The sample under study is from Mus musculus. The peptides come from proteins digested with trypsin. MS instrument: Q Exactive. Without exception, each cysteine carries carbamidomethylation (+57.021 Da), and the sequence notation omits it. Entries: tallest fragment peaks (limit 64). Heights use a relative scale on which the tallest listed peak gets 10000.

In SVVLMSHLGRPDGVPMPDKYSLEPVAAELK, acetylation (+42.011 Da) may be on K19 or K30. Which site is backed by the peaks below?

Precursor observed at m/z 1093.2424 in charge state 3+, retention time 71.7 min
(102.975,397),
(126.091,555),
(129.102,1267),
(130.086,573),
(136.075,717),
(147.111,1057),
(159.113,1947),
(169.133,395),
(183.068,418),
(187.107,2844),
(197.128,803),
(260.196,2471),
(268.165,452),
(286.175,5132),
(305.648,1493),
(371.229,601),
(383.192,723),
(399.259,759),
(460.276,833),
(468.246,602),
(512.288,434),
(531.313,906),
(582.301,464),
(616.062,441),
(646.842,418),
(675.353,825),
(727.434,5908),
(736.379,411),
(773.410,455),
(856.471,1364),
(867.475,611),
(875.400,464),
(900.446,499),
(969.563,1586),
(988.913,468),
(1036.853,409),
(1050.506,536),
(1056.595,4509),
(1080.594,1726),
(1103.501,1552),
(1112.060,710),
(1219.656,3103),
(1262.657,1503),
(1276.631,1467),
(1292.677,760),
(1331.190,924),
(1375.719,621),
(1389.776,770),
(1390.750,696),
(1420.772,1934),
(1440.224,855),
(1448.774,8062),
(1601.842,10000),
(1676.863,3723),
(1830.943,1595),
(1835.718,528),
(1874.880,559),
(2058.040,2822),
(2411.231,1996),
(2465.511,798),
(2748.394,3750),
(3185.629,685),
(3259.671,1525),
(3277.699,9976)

K19 accounts for y7 at 727.434, y10 at 1056.595 and y11 at 1219.656, which K30 cannot do. The site is K19, that is, SVVLMSHLGRPDGVPMPDK(+42.01)YSLEPVAAELK.

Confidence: 90%
Matched peaks: 1601.842 (y14), 3277.699 (parent), 1448.774 (b14), 727.434 (y7), 286.175 (b3), 1056.595 (y10), 2748.394 (y25), 1676.863 (b16), 1219.656 (y11), 187.107 (b2), 260.196 (y2), 2411.231 (y22), 159.113 (a2), 1420.772 (a14), 1080.594 (b10), 969.563 (y9), 1262.657 (y23^2+), 856.471 (y8), 129.102 (y1-H2O), 147.111 (y1), 1331.190 (y24^2+), 531.313 (y5), 1440.224 (y26^2+), 460.276 (y4), 675.353 (b13^2+), 197.128 (int VP), 1292.677 (b12), 399.259 (b4), 383.192 (int PDK(+42.01)), 136.075 (imm Y), 867.475 (b8), 468.246 (int PVAAE), 371.229 (y3-H2O), 130.086 (y1-NH3), 126.091 (imm K(ac)-NH3), 773.410 (b15^2+), 268.165 (b3-H2O), 512.288 (b5-H2O), 646.842 (b12^2+), 736.379 (b7-H2O), 169.133 (int VP-CO)